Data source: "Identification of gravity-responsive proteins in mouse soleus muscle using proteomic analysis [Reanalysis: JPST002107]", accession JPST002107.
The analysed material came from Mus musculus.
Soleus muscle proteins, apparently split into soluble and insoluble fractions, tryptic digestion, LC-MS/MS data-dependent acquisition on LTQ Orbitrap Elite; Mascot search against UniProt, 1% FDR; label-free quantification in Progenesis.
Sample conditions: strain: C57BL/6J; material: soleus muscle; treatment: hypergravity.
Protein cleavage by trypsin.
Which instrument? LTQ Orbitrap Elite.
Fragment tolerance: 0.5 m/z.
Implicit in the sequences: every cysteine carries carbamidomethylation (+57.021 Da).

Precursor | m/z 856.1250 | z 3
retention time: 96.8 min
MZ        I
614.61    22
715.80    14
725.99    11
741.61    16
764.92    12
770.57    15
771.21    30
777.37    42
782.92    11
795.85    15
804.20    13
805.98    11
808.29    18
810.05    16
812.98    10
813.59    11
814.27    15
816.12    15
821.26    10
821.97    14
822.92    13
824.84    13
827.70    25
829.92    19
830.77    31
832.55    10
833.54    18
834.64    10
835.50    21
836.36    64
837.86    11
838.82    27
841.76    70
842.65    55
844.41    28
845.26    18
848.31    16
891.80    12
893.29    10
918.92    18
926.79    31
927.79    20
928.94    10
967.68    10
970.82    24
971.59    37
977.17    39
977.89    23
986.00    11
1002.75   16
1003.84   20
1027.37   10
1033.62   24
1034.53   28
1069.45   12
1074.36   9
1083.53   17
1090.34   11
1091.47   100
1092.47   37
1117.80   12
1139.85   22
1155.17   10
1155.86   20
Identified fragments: 741.61 is y7; 1002.75 is y9; 841.76 is y16²⁺; 926.79 is y18²⁺; 977.17 is y19²⁺; 1033.62 is y20²⁺; 1091.47 is y21²⁺; 1155.17 is y22²⁺; 782.92 is b16²⁺; 1083.53 is b22²⁺
Possible identities: {"TGVKDLTAVSNNAGVDNFGLGLLLR, carrying a sodium ion in place of a proton (+21.982 Da) at an undetermined site": 0.40}
Observed mass: 2565.353 Da